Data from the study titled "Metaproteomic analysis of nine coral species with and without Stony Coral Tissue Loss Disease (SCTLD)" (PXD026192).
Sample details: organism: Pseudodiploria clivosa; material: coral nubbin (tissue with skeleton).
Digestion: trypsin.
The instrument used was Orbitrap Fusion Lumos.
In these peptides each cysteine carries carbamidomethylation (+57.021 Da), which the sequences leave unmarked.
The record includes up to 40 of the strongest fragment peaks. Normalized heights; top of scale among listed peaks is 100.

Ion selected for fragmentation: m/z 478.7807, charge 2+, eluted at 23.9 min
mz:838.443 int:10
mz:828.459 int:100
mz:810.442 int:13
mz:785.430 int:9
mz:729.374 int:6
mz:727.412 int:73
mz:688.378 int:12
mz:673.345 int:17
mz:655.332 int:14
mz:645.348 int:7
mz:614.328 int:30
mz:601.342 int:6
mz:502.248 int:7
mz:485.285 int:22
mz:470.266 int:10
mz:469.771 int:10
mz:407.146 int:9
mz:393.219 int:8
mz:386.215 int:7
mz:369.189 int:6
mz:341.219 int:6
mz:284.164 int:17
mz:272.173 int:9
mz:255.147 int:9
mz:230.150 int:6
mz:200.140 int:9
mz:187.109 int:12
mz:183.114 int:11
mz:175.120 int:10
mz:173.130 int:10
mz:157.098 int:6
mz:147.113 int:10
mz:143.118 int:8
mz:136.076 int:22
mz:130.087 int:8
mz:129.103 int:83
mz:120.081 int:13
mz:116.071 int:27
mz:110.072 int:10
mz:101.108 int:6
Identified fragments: 175.120: y1+, 272.173: y2+, 386.215: y3+, 485.285: y4+, 614.328: y5+, 727.412: y6+, 828.459: y7+, 230.150: b2+, 255.147: y2-NH3+, 369.189: y3-NH3+, 810.442: y7-H2O+, 101.108: a1+, 469.771: precursor-H2O++, 470.266: precursor-NH3++
Proposed peptide: KTLEVNPR (confidence 0.99)
Modified residues: none; Calculated mass: 955.5451 Da; Mass error: +1.8 ppm; Bond coverage: 7 of 7; Neutral mass: 955.547 Da